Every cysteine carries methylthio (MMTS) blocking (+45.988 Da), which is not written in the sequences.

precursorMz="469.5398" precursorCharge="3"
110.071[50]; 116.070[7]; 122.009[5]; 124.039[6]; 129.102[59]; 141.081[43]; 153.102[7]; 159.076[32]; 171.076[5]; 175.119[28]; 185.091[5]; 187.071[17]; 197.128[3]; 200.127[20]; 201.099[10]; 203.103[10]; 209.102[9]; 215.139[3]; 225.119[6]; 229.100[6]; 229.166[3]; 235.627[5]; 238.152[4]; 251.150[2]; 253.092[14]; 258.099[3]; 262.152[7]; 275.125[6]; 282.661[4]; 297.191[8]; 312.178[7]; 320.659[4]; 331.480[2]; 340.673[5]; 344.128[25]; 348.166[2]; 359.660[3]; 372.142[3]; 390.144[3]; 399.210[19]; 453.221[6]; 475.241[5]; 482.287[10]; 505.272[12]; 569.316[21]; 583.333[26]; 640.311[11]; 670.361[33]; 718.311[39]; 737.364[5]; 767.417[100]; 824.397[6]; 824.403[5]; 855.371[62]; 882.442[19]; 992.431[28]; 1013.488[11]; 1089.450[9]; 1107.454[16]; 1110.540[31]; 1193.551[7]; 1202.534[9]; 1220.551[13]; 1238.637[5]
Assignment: GEIDHHCSGLHR
Estimated probability: 0.99
Modifications: only the fixed ones
Chemical formula: C56H87N21O18S2
Theoretical neutral mass: 1405.5979 Da
Matched intensity: 36%
Bonds covered: 9 of 11
Residues the ladder does not order: G1-E2, G9-L10
What each peak is: 110.07 -> imm H; 159.08 -> a(2); 175.12 -> y(1); 187.07 -> b(2); 312.18 -> y(2); 359.66 -> y(6)++; 482.29 -> y(4); 569.32 -> y(5); 718.31 -> y(6); 855.37 -> y(7); 992.43 -> y(8); 1089.45 -> y(9)-H2O; 1107.45 -> y(9); 1202.53 -> y(10)-H2O; 1220.55 -> y(10)

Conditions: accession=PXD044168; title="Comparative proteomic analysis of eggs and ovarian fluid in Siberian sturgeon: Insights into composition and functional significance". Biological source: Acipenser baerii. Peptides were generated by digestion with trypsin. The spectra were recorded on Orbitrap Exploris 480.